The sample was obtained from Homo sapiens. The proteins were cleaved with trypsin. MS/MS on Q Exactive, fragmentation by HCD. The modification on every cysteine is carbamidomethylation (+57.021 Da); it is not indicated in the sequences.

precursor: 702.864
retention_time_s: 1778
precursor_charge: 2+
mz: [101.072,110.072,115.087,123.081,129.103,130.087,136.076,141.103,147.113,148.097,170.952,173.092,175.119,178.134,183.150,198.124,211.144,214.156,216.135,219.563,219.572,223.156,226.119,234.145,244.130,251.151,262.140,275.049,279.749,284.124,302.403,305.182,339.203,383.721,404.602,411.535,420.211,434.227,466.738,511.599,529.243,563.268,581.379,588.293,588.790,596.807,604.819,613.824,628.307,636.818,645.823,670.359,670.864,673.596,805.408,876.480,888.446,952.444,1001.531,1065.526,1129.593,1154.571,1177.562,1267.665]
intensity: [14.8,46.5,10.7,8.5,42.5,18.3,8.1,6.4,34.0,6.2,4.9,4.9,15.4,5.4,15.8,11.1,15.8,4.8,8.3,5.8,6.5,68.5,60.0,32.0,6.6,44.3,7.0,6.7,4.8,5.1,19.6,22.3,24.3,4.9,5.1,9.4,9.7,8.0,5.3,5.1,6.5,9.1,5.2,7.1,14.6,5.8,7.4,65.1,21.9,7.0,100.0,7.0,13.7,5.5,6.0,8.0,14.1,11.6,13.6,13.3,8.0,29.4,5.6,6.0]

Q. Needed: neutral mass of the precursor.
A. First m/z − 1.00728, then × 2: 1403.713 Da.

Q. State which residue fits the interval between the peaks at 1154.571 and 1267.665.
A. Measured gap 113.094 versus residue mass 113.084: a match to leucine or isoleucine (L/I).

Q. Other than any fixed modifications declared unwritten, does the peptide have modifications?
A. Yes, the peptide has a diglycine remnant of ubiquitin on K6.

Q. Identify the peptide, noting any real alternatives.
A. HIYDTK(+114.04)LGTDK
Match probability: 99%
Other possibilities: none found

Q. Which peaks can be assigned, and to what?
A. 110.072 -> immonium H; 129.103 -> y1-H2O; 130.087 -> y1-NH3; 136.076 -> immonium Y; 147.113 -> y1; 223.156 -> a2; 244.130 -> y2-H2O; 251.151 -> b2; 262.140 -> y2; 420.211 -> y4; 529.243 -> b4; 876.480 -> y7; 1154.571 -> y9; 1267.665 -> y10

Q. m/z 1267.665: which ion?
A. The peak at m/z 1267.665 is y10: the last 10 residues (IYDTKLGTDK), charge 1+.

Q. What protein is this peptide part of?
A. Calponin-2 (CNN2, Q99439), residues 229 to 239.

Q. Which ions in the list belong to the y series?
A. y1, y2, y4, y7, y9 and y10.